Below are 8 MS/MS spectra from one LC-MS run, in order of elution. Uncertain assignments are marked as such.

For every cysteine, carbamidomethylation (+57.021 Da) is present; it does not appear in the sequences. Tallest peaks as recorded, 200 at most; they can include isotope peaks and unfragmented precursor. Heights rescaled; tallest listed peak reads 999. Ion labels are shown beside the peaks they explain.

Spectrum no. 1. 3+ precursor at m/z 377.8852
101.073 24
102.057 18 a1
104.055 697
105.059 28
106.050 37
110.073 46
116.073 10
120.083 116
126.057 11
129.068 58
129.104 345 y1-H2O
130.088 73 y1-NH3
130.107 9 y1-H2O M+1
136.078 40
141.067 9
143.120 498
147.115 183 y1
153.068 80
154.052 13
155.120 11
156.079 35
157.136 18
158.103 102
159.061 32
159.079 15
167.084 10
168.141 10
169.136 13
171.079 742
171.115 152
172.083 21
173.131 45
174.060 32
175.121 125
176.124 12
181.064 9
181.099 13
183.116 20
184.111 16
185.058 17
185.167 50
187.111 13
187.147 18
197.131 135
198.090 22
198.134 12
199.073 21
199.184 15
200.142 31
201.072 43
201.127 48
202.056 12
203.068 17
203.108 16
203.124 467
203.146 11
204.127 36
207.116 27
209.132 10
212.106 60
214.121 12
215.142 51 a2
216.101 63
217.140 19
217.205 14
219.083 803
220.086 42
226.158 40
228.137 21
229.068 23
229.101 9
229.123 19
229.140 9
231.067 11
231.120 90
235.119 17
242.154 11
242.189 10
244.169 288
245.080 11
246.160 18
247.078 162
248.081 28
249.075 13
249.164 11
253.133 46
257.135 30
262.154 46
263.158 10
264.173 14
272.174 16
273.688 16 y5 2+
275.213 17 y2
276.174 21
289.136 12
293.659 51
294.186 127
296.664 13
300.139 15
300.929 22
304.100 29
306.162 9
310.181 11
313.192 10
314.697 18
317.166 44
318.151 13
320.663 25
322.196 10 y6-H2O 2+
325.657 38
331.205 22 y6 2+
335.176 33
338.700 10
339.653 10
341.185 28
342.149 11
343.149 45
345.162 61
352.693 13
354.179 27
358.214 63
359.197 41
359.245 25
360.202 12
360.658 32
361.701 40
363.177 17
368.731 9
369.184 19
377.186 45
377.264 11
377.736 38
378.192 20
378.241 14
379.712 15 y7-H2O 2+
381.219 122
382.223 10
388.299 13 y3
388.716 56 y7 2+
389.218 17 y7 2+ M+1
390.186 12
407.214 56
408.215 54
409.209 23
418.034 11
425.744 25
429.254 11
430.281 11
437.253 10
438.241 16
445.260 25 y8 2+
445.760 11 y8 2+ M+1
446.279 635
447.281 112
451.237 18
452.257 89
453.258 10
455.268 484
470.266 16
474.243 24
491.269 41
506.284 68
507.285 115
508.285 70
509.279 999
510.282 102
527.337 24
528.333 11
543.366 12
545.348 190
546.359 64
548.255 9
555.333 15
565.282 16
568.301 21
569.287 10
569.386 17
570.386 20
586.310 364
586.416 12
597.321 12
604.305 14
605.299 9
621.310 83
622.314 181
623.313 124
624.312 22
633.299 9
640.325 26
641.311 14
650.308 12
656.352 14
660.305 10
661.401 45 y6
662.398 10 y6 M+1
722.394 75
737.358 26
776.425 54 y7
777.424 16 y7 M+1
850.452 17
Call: EIIDDGTLKK (90%)
Formula: C49H86N12O18
Theoretical neutral mass: 1130.6183 Da
Cleavages seen: 7 of 9
Species: Brochothrix thermosphacta
Observed mass: 1130.634 Da
Probably mixed in: DMGASFK, charge 2, m/z 378.18; its peaks: b2 247.078, y2 294.186, b3 304.100, y3 381.219, y4 452.257, y5 509.279, y6 640.325

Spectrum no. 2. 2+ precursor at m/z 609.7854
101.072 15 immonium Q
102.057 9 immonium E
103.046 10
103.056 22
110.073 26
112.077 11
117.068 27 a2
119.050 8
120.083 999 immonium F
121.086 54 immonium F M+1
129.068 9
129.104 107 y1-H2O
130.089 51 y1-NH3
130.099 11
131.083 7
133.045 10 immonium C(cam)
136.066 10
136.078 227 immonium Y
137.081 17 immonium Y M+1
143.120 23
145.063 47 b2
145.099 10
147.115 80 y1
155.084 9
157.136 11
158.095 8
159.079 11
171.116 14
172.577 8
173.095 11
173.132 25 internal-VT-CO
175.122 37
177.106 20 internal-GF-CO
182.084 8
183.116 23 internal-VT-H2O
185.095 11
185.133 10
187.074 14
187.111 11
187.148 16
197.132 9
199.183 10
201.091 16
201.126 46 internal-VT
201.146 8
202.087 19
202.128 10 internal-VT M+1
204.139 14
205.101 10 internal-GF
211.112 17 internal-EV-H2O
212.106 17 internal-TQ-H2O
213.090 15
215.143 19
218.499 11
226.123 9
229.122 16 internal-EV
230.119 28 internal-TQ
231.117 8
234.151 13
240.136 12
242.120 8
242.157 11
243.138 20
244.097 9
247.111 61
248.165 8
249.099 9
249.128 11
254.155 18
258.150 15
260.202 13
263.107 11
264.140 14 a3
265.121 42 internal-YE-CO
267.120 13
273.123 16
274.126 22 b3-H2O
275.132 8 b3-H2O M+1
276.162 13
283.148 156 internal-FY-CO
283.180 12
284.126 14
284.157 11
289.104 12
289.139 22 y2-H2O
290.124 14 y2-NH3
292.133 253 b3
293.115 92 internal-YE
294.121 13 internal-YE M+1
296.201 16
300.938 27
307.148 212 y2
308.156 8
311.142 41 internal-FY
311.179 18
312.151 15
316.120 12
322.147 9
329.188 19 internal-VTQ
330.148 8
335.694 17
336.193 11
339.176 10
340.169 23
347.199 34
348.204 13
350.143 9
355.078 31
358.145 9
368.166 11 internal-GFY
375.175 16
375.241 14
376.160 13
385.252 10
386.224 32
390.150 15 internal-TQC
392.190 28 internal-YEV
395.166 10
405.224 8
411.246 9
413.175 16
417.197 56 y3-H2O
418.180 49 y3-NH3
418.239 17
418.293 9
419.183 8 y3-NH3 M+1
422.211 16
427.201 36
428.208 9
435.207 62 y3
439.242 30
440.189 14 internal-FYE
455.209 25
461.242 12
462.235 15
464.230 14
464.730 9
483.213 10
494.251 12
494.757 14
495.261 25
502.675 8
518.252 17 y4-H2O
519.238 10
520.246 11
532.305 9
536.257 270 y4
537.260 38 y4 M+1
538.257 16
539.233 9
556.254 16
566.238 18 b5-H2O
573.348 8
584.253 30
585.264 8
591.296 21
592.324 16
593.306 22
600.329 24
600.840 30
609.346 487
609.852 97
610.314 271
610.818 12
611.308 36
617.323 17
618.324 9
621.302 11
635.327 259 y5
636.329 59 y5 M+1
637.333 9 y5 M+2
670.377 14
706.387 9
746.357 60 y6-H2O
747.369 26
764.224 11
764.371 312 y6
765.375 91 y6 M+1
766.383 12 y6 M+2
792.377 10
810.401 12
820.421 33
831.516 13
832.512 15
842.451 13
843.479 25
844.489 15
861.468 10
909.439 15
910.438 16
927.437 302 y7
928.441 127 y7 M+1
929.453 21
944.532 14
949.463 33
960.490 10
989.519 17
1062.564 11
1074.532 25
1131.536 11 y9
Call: SGFYEVTQCK (99%)
Formula: C53H79N13O18S
Theoretical neutral mass: 1217.5387 Da
Cleavages seen: 9 of 9
Species: Brochothrix thermosphacta
Observed mass: 1217.556 Da

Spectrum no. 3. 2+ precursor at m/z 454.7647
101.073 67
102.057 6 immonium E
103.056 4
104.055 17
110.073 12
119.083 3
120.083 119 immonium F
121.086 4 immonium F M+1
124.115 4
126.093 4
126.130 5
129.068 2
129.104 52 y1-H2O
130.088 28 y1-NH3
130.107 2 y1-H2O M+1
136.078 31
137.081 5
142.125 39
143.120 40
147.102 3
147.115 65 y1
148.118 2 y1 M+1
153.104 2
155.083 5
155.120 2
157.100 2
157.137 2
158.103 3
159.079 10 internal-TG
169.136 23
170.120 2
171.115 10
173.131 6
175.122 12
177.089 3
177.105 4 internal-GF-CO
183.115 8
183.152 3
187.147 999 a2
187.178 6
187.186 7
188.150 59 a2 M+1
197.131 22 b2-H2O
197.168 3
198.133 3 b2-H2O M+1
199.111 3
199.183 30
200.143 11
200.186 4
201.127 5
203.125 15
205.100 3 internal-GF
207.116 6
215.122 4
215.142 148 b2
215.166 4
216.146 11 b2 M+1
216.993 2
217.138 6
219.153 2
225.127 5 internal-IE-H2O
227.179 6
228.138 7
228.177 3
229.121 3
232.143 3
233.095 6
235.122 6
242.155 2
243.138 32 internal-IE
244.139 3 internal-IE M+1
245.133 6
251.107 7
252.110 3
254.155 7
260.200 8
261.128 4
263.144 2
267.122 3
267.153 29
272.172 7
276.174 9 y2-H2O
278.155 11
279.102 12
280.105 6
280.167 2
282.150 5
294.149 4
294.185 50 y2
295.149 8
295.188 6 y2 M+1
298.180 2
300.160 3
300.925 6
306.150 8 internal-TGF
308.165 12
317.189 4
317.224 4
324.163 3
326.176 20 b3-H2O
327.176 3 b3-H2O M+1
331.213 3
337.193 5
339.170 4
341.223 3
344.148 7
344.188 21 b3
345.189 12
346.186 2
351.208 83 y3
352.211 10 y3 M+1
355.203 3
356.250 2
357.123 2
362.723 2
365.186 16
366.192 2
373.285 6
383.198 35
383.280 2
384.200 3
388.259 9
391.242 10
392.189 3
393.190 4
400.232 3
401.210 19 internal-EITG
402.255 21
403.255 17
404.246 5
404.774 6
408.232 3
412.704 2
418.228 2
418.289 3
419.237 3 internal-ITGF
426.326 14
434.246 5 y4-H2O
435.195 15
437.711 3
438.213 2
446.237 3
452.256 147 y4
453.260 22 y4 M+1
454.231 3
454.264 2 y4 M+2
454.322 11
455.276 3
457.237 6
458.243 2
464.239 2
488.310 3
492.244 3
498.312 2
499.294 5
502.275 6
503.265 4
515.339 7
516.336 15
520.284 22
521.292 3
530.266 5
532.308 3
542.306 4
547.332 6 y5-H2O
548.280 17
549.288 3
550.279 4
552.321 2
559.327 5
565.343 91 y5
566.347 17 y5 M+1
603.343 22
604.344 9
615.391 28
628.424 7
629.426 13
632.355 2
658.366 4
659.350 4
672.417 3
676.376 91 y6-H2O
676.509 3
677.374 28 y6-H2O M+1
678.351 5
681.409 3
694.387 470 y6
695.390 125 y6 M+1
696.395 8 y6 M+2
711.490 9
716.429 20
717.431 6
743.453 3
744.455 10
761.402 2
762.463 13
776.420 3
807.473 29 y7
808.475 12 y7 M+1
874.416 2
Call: TIEITGFK (99%)
Formula: C42H69N9O13
Theoretical neutral mass: 907.5015 Da
Cleavages seen: 7 of 7
Species: Brochothrix thermosphacta
Observed mass: 907.515 Da
Probably mixed in: YDLIAVGR, charge 2, m/z 453.76; its peaks: y1 175.122, y2 232.143, b2 279.102, y3 331.213, b3 392.189, y4 402.255, y5 515.339, y6 628.424, y7 743.453

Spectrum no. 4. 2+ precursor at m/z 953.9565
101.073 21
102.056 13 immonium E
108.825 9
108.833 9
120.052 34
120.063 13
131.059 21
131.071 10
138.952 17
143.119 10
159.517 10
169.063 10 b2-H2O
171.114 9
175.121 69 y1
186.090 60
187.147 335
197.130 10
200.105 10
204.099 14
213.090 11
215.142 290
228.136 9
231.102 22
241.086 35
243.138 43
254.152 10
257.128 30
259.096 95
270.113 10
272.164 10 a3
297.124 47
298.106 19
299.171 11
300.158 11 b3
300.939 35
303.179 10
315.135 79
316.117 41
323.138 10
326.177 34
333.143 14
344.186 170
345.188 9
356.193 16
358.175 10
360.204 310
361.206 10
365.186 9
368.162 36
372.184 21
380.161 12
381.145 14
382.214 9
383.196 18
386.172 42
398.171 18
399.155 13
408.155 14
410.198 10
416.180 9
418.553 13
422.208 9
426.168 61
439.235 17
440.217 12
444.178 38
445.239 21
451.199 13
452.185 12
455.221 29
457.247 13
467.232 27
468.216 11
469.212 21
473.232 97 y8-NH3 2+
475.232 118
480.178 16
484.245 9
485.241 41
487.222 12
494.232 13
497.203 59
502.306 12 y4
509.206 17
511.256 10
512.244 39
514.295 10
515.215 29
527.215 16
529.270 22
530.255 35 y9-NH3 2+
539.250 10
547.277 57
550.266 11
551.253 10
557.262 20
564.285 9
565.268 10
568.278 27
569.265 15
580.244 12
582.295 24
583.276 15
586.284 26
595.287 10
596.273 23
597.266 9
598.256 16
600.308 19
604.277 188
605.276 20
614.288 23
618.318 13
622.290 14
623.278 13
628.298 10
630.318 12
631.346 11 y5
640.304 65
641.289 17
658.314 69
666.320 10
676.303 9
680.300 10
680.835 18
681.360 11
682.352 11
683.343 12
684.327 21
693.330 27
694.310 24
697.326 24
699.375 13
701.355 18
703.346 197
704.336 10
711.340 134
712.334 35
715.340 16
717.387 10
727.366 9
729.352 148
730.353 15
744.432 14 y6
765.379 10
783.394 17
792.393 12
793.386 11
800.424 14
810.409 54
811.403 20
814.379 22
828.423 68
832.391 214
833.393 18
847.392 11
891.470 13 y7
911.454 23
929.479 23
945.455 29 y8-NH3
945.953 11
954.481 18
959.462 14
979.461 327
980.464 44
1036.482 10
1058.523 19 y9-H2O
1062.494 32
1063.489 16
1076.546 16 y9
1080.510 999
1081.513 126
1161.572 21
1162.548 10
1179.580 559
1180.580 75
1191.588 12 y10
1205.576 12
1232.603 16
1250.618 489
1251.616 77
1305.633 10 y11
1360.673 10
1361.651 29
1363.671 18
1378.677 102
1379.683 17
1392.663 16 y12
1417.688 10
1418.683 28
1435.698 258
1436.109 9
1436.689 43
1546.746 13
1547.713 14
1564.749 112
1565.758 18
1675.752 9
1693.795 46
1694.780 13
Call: ADLNTSNDNAM[+15.9949]LEDVIR (60%); else something unlisted (40%)
Observed mass: 1905.898 Da

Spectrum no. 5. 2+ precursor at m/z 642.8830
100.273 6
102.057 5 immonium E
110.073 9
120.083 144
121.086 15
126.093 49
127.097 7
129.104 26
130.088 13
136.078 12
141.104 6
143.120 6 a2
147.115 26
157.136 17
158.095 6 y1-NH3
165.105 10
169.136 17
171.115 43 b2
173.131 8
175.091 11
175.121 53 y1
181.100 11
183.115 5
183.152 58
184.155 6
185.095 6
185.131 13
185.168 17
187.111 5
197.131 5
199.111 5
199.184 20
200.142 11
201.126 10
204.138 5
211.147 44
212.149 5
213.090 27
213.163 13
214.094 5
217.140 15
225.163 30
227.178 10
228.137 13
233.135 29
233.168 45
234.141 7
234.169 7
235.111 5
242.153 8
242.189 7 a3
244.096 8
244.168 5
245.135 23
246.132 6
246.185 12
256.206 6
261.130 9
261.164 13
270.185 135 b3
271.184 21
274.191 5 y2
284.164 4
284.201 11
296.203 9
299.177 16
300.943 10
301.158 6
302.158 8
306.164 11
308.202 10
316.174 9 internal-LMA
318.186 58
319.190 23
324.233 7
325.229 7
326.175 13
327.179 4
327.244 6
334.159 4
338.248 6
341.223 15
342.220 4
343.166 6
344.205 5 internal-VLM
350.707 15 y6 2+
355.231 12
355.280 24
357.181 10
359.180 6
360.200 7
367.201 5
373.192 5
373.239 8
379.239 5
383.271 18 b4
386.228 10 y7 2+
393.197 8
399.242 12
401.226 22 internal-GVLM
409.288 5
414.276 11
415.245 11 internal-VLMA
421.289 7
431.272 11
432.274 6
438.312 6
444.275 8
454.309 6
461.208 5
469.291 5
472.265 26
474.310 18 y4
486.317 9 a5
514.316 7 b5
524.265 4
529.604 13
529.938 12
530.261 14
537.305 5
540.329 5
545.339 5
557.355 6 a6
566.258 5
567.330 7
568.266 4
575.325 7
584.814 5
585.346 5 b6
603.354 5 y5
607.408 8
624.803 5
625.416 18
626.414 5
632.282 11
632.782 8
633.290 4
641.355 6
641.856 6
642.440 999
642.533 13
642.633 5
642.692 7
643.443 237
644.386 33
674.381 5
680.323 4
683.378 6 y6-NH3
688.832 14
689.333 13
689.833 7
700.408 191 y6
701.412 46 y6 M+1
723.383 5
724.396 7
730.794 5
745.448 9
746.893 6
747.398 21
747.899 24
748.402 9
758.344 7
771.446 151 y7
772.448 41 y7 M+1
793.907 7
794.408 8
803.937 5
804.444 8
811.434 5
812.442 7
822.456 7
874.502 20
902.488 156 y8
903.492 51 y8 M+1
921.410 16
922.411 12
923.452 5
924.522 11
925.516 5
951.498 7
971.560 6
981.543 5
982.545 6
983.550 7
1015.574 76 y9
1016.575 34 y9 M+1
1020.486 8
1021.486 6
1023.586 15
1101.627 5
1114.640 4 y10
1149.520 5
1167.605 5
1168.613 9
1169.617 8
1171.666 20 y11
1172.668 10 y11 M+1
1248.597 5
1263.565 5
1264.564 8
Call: IGVLMAPESIVR (99%)
Formula: C57H101N15O16S
Theoretical neutral mass: 1283.7271 Da
Cleavages seen: 10 of 11
Observed mass: 1283.751 Da

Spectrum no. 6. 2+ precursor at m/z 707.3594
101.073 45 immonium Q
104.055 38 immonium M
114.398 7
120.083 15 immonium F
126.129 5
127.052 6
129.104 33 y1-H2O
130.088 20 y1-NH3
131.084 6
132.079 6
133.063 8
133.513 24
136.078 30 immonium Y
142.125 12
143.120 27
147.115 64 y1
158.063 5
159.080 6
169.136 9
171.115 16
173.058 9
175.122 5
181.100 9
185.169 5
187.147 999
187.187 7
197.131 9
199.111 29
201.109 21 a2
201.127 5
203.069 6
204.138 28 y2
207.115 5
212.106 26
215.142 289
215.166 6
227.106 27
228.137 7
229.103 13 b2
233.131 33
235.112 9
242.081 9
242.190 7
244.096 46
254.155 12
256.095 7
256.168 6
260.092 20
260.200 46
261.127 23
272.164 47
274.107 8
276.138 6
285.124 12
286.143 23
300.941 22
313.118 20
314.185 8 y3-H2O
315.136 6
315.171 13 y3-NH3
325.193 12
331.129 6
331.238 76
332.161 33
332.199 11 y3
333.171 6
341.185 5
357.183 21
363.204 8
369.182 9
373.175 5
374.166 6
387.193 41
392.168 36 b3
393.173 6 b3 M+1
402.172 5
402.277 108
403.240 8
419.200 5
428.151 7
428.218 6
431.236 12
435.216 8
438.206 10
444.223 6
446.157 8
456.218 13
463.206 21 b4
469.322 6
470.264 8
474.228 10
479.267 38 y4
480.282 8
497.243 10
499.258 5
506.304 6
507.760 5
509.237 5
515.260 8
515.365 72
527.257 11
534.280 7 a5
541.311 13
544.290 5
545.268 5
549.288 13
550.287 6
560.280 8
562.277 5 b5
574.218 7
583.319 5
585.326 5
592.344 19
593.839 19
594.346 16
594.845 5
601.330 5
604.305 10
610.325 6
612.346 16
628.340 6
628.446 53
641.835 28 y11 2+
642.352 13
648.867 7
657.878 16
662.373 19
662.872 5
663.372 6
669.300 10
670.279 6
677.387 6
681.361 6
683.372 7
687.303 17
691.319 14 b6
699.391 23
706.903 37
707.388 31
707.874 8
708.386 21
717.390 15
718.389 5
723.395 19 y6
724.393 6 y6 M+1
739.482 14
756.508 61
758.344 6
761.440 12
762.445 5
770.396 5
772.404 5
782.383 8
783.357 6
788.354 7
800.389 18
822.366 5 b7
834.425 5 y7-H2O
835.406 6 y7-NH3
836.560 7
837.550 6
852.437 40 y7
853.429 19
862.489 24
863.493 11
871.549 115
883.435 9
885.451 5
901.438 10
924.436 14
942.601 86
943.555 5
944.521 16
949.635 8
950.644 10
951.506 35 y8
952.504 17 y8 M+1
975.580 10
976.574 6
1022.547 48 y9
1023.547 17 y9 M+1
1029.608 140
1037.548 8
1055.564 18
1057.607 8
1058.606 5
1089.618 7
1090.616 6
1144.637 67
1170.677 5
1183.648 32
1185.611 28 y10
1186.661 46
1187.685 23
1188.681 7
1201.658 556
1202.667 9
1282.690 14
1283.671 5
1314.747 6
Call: MPYAVEMIFQGK (90%)
Formula: C65H100N14O17S2
Theoretical neutral mass: 1412.6832 Da
Cleavages seen: 11 of 11
Observed mass: 1412.704 Da

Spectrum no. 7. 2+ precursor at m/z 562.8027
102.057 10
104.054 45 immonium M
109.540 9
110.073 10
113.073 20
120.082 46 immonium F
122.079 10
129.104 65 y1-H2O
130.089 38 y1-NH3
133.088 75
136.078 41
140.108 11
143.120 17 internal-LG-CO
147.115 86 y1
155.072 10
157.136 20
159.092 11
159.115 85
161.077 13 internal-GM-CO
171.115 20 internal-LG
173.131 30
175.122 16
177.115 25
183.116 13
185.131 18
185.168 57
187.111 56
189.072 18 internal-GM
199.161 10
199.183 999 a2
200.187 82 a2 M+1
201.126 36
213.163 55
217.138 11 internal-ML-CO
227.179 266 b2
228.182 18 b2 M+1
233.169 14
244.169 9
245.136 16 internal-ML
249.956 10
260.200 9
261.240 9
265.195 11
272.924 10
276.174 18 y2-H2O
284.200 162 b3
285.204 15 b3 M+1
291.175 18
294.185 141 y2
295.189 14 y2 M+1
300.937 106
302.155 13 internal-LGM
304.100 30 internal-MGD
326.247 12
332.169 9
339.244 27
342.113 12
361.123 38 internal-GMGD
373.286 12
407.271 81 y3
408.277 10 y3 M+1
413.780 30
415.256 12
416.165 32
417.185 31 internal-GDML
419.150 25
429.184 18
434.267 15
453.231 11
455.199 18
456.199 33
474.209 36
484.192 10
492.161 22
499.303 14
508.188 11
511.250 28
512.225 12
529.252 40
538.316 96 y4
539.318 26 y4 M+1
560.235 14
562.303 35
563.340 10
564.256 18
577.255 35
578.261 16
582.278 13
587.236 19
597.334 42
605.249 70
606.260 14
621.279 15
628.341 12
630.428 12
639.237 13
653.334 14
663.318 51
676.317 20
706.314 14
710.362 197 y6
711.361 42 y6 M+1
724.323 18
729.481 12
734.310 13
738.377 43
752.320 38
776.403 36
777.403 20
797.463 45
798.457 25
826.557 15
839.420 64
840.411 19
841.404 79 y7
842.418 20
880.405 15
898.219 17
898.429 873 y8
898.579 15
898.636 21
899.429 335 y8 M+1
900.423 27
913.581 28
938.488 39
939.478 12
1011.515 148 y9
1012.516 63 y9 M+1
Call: LLGMGDMLFK (99%)
Formula: C51H85N11O13S2
Theoretical neutral mass: 1123.5770 Da
Cleavages seen: 8 of 9
Observed mass: 1123.591 Da

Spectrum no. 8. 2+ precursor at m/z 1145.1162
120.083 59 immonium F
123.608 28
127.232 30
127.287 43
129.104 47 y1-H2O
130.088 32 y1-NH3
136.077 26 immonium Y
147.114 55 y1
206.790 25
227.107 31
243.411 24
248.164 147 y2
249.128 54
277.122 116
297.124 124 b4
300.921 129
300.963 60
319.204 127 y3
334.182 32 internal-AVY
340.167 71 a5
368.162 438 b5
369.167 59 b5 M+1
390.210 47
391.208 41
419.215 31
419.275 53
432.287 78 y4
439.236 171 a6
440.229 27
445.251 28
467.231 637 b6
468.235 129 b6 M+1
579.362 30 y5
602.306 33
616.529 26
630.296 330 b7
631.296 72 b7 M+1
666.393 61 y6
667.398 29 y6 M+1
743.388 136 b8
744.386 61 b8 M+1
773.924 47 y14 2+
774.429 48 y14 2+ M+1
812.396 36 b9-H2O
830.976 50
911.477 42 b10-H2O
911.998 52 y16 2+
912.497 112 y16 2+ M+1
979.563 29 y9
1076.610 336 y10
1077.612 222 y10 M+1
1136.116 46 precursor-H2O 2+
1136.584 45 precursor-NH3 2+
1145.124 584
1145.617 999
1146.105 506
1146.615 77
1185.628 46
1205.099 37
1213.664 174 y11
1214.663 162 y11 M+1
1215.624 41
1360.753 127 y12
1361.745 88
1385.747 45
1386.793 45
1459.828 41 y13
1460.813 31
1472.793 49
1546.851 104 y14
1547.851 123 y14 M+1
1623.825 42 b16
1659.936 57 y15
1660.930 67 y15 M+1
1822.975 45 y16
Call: [-17.0265]-QGAGAVYLSVFHPDVVSFLATK (99%)
Formula: C108H161N25O30
Theoretical neutral mass: 2288.1841 Da
Cleavages seen: 16 of 21
Observed mass: 2288.218 Da

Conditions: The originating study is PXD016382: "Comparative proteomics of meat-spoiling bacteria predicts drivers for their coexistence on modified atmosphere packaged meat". Experimental condition: material: bacterial cells; medium: meat simulation medium; time: exponential growth phase. The protease here was trypsin. MS/MS on Q Exactive HF-X, fragmentation by HCD.